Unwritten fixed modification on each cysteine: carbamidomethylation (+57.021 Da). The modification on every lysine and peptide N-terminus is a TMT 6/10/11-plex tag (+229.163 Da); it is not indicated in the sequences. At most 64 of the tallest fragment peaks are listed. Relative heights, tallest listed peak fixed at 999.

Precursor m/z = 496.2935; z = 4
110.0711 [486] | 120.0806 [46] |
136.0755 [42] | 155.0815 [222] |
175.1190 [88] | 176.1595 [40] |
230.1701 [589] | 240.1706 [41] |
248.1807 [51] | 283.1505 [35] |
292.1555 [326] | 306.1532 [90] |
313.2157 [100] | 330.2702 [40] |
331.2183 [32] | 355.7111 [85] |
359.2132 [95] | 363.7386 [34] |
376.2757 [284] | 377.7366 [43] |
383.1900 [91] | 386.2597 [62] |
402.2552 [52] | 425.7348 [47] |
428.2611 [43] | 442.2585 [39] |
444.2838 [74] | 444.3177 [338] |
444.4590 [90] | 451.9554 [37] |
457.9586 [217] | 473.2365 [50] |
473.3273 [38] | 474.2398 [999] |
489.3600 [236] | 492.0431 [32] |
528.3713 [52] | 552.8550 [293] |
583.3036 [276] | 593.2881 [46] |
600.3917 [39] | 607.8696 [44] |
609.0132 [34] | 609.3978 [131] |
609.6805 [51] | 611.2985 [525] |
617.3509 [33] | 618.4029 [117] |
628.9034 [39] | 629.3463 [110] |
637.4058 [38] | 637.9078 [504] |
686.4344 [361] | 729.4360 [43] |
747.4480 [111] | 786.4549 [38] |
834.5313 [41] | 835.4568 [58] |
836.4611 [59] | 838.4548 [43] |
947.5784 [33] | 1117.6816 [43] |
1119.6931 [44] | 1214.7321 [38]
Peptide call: EDHPGIKEELK, probability 99%
Elemental formula: C80[13C]12H151N18[15N]3O26 | Theoretical neutral mass: 1981.1453 Da | Error: -0.2 ppm | Explained intensity: 70% | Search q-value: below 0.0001 | Observed mass: 1981.145 Da
Fragment matches:
imm(H): 110.0711
int(PG): 155.0815
cleaved tag: 230.1701
b3^2+: 306.1532
a1: 331.2183
b1: 359.2132
y1: 376.2757
b5^2+: 383.1900
y8^3+: 457.9586
b2: 474.2398
y2: 489.3600
int(GIK): 528.3713
y5^2+: 552.8550
a3: 583.3036
b3-H2O: 593.2881
y3-H2O: 600.3917
y6^2+: 609.3978
b3: 611.2985
y3: 618.4029
y7-H2O^2+: 628.9034
y7^2+: 637.9078
y8^2+: 686.4344
y4-H2O: 729.4360
y4: 747.4480

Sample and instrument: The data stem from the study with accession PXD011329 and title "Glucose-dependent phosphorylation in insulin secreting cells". The sample comes from Rattus norvegicus. Recorded for this sample: strain: INS-1E; material: cell lysate; medium: Krebs-Ringer bicarbonate HEPES buffer; multiplexed conditions: high glucose 16.7 mM and low glucose 2.5 mM at 5, 30 and 60 min. The protein sample was treated with trypsin for digestion. Acquired on LTQ Orbitrap Elite.